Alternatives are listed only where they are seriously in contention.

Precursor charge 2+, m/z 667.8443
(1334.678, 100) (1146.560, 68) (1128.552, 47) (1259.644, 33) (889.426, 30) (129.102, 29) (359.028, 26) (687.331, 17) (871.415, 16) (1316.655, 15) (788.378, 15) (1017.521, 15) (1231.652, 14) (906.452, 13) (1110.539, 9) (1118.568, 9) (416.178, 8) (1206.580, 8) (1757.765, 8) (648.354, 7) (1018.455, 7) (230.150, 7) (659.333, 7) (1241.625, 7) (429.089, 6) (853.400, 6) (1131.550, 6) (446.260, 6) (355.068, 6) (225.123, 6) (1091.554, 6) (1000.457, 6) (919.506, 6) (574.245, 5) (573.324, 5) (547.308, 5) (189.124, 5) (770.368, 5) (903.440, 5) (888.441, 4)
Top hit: KDGDGTITTKELG [high]
Mods: none; Elemental formula: C55H95N15O23; Precursor mass error: +1.1 ppm; Backbone bonds with an ion: 10 of 12; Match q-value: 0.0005; Protein: Calmodulin-1 (CALM1, P0DP23); Species: Homo sapiens; Precursor neutral mass: 1333.674 Da
Peak annotations: y2+ at 189.124; internal-TK at 230.150; b4+ at 416.178; y4+ at 446.260; y5+ at 547.308; b6+ at 574.245; y6+ at 648.354; prec-NH3++ at 659.333; b7+ at 687.331; b8-H2O+ at 770.368; b8+ at 788.378; b9-H2O+ at 871.415; b9+ at 889.426; y9+ at 919.506; b10+ at 1017.521; y11+ at 1091.554; a11+ at 1118.568; b11-H2O+ at 1128.552; b11+ at 1146.560; y12+ at 1206.580; a12+ at 1231.652; b12-H2O+ at 1241.625; b12+ at 1259.644; prec+ at 1334.678

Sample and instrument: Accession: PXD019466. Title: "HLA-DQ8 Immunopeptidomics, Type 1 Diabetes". Sample organism: Homo sapiens. Experimental condition: material: B lymphoblastoid cells (EBV-transformed), HLA-DQ8 immunopurified peptides; extract: anti-HLA-DQ immunoaffinity, acid elution. Prep note: protease digestion skipped. Mass spectrometer: Orbitrap Fusion.